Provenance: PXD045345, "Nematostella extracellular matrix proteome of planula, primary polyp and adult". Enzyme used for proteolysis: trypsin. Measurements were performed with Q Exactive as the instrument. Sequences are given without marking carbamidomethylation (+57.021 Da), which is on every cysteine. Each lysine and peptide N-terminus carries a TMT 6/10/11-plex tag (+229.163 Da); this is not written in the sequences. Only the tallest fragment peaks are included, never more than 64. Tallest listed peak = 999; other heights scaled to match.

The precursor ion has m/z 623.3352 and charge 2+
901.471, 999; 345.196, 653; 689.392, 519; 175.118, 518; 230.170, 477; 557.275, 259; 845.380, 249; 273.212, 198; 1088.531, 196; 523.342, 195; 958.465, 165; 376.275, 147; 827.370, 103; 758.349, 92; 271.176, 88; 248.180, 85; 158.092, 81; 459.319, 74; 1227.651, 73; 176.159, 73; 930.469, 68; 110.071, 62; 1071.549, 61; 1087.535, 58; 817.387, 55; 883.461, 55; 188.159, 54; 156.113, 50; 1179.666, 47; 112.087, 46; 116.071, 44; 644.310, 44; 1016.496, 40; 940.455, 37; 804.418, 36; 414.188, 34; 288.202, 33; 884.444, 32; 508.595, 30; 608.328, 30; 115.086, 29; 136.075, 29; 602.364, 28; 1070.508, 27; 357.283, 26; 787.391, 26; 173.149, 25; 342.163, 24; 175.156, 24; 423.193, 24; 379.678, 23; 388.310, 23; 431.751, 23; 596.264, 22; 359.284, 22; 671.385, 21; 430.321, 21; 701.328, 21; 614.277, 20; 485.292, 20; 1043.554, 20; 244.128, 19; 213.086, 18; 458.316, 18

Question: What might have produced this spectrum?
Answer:
#1 DPDSGGSLLR (confidence 0.99)

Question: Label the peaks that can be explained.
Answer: {"112.087": "immonium R-NH3", "158.092": "y1-NH3", "175.118": "y1", "213.086": "internal-PD", "230.170": "tag ion", "271.176": "y2-NH3", "288.202": "y2", "345.196": "b1", "557.275": "b3", "602.364": "y6", "644.310": "b4", "671.385": "y7-H2O", "689.392": "y7", "701.328": "b5", "758.349": "b6", "787.391": "y8-NH3", "804.418": "y8", "817.387": "a7", "827.370": "b7-H2O", "845.380": "b7", "883.461": "y9-H2O", "884.444": "y9-NH3", "901.471": "y9", "930.469": "a8", "940.455": "b8-H2O", "958.465": "b8", "1043.554": "a9", "1071.549": "b9"}

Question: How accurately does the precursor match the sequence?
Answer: The deviation from the calculated m/z of 623.3355 is -0.4 ppm.

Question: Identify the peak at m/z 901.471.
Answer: m/z 901.471 is y9: the last 9 residues (PDSGGSLLR), charge 1+.